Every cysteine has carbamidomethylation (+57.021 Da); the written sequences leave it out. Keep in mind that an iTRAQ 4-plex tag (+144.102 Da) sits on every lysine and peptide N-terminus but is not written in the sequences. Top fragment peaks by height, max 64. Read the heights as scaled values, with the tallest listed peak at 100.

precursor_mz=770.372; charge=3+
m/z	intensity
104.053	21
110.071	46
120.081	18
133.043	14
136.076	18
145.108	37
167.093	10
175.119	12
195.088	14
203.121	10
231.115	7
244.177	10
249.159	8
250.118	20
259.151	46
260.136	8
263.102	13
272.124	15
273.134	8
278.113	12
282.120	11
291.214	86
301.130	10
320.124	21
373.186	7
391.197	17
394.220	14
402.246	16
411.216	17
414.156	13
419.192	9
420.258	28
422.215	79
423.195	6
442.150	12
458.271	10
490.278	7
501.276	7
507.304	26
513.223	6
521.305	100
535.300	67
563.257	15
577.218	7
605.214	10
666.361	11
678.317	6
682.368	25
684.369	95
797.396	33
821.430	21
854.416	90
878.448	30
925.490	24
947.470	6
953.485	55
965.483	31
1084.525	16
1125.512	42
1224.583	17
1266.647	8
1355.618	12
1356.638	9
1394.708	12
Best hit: NYIFDGVMVCSGHYTEK selected as M+1 (0.90)
PTMs: only the fixed ones
Molecular formula: C97[13C]6H154N24[15N]2O30S2
Theoretical neutral mass: 2307.0908 Da
Bonds covered: 16 of 16
Neutral mass: 2308.094 Da (M+1 peak)
Marked peaks: 104.053 (immonium M); 110.071 (immonium H); 120.081 (immonium F); 133.043 (immonium C(cam)); 136.076 (immonium Y); 145.108 (cleaved tag); 167.093 (GH-CO internal); 195.088 (GH internal); 203.121 (VM-CO internal); 231.115 (VM internal); 259.151 (b1); 263.102 (FD internal); 272.124 (DGV internal); 273.134 (HY-CO internal); 282.120 (SGH internal); 291.214 (y1); 301.130 (HY internal); 320.124 (FDG internal); 394.220 (a2); 402.246 (y2-H2O); 411.216 (y5²⁺); 419.192 (FDGV internal); 420.258 (y2); 422.215 (b2); 442.150 (CSGH internal); 507.304 (a3); 521.305 (y3); 535.300 (b3); 563.257 (y8²⁺); 666.361 (y4-H2O); 678.317 (y10²⁺); 682.368 (b4); 684.369 (y4); 797.396 (b5); 821.430 (y5); 854.416 (b6); 878.448 (y6); 925.490 (a7); 947.470 (y7-H2O); 953.485 (b7); 965.483 (y7); 1084.525 (b8); 1125.512 (y8); 1224.583 (y9); 1355.618 (y10)

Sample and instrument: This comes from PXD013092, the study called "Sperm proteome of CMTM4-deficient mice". The origin of the sample is Mus musculus. Recorded for this sample: material: sperm; itraq mix: Cmtm4 knockout and wild type. Proteins were cut into peptides with trypsin. The experiment used Q Exactive as its mass spectrometer.